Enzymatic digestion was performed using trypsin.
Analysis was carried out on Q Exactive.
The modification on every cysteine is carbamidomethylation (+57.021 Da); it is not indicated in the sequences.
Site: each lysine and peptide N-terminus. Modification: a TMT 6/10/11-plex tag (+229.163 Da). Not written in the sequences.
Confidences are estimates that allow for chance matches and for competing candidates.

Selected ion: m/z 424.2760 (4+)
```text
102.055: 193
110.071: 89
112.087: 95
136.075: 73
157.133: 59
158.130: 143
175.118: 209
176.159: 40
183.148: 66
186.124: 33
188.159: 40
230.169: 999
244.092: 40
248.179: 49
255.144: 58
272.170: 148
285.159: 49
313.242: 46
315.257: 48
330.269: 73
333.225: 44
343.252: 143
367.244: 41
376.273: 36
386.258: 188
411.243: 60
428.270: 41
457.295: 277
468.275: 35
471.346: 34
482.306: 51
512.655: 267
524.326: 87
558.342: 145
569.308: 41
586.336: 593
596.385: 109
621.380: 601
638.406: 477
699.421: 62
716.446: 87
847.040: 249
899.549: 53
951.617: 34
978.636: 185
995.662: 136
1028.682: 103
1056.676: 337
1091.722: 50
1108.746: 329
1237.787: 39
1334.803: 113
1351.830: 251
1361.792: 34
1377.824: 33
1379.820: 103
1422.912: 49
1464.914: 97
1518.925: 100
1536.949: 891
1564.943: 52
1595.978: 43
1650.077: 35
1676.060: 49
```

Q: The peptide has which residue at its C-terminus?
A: Arginine, i.e. R.

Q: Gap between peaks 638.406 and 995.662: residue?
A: The interval measures 357.256 and matches lysine (K) with a TMT 6/10/11-plex tag, residue mass 357.258.

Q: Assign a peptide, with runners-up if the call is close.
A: INELKPIRPR
Conf.: 99%

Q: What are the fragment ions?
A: 230.169 whole tag, 621.380 y(5)-NH3, 586.336 b(3), 638.406 y(5), 1056.676 b(5), 1108.746 y(7), 457.295 b(2), 1351.830 y(9), 175.118 y(1), 102.055 imm. E, 978.636 y(6)-NH3, 272.170 y(2), 558.342 a(3), 343.252 b(1), 995.662 y(6), 1334.803 y(9)-NH3, 1028.682 a(5), 112.087 imm. R-NH3, 524.326 y(4)-NH3, 699.421 b(4), 411.243 y(3)-NH3, 255.144 y(2)-NH3, 1091.722 y(7)-NH3, 1422.912 b(8), 315.257 a(1), 367.244 int. PIR, 569.308 b(3)-NH3, 428.270 y(3), 244.092 int. NE, 1237.787 y(8), 471.346 int. LK

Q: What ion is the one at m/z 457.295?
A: The ion observed at m/z 457.295 is b(2). It represents the first 2 residues (IN), charge 1+.